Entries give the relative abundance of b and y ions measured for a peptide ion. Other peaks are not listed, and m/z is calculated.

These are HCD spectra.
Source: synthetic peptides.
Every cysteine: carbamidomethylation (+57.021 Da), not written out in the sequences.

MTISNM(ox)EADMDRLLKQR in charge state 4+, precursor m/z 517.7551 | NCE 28
-----
175.1190 / 3% = y1
233.0954 / 22% = b2
407.2745 / 8% = y6^2
415.8959 / 3% = y10^3
431.2725 / 3% = y3
507.9219 / 10% = y12^3
530.3082 / 24% = y8^2
545.9362 / 12% = y13^3
547.2545 / 6% = b5
574.9469 / 33% = y14^3
587.8217 / 68% = y9^2
612.6416 / 39% = y15^3
623.3403 / 82% = y10^2
646.3242 / 14% = y16^3
687.8616 / 42% = y11^2
694.2899 / 3% = b6
761.3793 / 24% = y12^2
818.4007 / 21% = y13^2
861.9167 / 100% = y14^2
-----

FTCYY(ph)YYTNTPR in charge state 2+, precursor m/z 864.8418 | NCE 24
-----
249.1234 / 9% = b2
272.1717 / 18% = y2
373.2194 / 13% = y3
409.1540 / 14% = b3
487.2623 / 10% = y4
588.3100 / 21% = y5
660.7684 / 3% = y9^2
740.7838 / 100% = y10^2
751.3734 / 24% = y6
791.3076 / 21% = y11^2
815.2470 / 13% = b5
914.4366 / 29% = y7
978.3104 / 8% = b6
1157.4663 / 39% = y8
1320.5297 / 29% = y9
1480.5603 / 4% = y10
-----

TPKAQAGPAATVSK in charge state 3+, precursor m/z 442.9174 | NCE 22
-----
147.1128 / 2% = y1
199.1077 / 2% = b2
234.1448 / 6% = y2
263.6528 / 4% = b5^2
299.1714 / 16% = b6^2
327.6821 / 39% = b7^2
333.2133 / 3% = y3
337.1976 / 100% = y7^2
365.7083 / 20% = y8^2
376.2085 / 9% = b8^2
398.2398 / 2% = b4
401.2269 / 2% = y9^2
411.7271 / 11% = b9^2
434.2609 / 12% = y4
447.2456 / 4% = b10^2
505.2980 / 26% = y5
526.2984 / 9% = b5
564.8222 / 6% = y12^2
576.3351 / 31% = y6
597.3355 / 16% = b6
613.3486 / 20% = y13^2
654.3569 / 52% = b7
673.3879 / 73% = y7
730.4094 / 15% = y8
801.4465 / 4% = y9
-----

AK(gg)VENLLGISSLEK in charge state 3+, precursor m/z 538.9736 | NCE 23
-----
328.6718 / 2% = b5^2
338.6974 / 2% = y6^2
367.2082 / 2% = y7^2
385.2138 / 13% = b6^2
423.7502 / 10% = y8^2
441.7558 / 7% = b7^2
470.2665 / 4% = b8^2
476.2715 / 3% = y4
526.8086 / 1% = b9^2
542.2933 / 1% = b4
563.3035 / 17% = y5
570.3246 / 1% = b10^2
656.3362 / 19% = b5
676.3876 / 9% = y6
733.4091 / 100% = y7
769.4203 / 62% = b6
846.4931 / 14% = y8
882.5043 / 3% = b7
939.5258 / 6% = b8
-----

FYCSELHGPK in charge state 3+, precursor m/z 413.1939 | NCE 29
-----
147.1128 / 67% = y1
219.6266 / 4% = y4^2
244.1656 / 21% = y2
276.1686 / 6% = y5^2
301.1870 / 59% = y3
311.1390 / 3% = b2
384.2060 / 17% = y7^2
438.2459 / 42% = y4
464.2213 / 48% = y8^2
545.7529 / 17% = y9^2
551.3300 / 33% = y5
680.3726 / 30% = y6
767.4046 / 100% = y7
927.4353 / 28% = y8
-----

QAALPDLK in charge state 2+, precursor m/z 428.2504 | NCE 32
-----
147.1128 / 34% = y1
200.1030 / 8% = b2
236.6419 / 4% = y4^2
260.1969 / 94% = y2
271.1401 / 7% = b3
293.1840 / 2% = y5^2
375.2238 / 9% = y3
384.2242 / 1% = b4
472.2766 / 100% = y4
585.3607 / 12% = y5
656.3978 / 18% = y6
727.4349 / 5% = y7
-----

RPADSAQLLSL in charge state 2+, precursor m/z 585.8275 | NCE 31
-----
132.1019 / 14% = y1
219.1339 / 49% = y2
299.6508 / 5% = b6^2
332.2180 / 4% = y3
363.6801 / 27% = b7^2
420.2221 / 25% = b8^2
440.2252 / 6% = b4
476.7642 / 6% = b9^2
520.2802 / 7% = b10^2
527.2573 / 5% = b5
598.2944 / 17% = b6
726.3529 / 100% = b7
839.4370 / 99% = b8
952.5211 / 45% = b9
1039.5531 / 5% = b10
-----